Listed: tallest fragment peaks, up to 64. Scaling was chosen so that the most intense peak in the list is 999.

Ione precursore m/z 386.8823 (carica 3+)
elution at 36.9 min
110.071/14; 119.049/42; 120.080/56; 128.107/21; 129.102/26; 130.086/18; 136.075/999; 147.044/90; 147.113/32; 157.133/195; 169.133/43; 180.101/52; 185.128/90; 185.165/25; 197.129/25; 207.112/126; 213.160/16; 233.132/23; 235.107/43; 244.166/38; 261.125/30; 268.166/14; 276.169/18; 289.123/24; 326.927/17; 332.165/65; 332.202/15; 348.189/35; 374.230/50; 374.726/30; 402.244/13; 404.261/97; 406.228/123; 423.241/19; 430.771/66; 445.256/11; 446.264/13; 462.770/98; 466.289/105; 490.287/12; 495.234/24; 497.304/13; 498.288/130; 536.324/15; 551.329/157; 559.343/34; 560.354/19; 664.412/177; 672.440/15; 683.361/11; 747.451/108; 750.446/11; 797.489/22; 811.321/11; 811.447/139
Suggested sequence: YAIM[Oxidation]LFTRK
Reliability: 0.99
Bond coverage: 7 of 8; Organism: Homo sapiens; Order not shown by the fragments: T7-R8
What each peak is: 147.113 [y1]; 404.261 [y3]; 551.329 [y4]; 276.169 [y4^2+]; 664.412 [y5]; 811.447 [y6]; 406.228 [y6^2+]; 462.770 [y7^2+]; 498.288 [y8^2+]; 235.107 [b2]; 348.189 [b3]; 129.102 [y1-H2O]; 130.086 [y1-NH3]; 747.451 [y6-CH4SO]; 374.230 [y6-CH4SO^2+]; 430.771 [y7-CH4SO^2+]; 466.289 [y8-CH4SO^2+]; 207.112 [a2]; 157.133 [int. AI-CO]; 185.128 [int. AI]; 233.132 [int. IM[Oxidation]-CO]; 261.125 [int. IM[Oxidation]]; 332.165 [int. AIM[Oxidation]]; 120.080 [imm(F)]; 136.075 [imm(Y)]

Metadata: Sample species: Homo sapiens. Peptides were produced with trypsin as the protease. Ion dissociation was performed by HCD.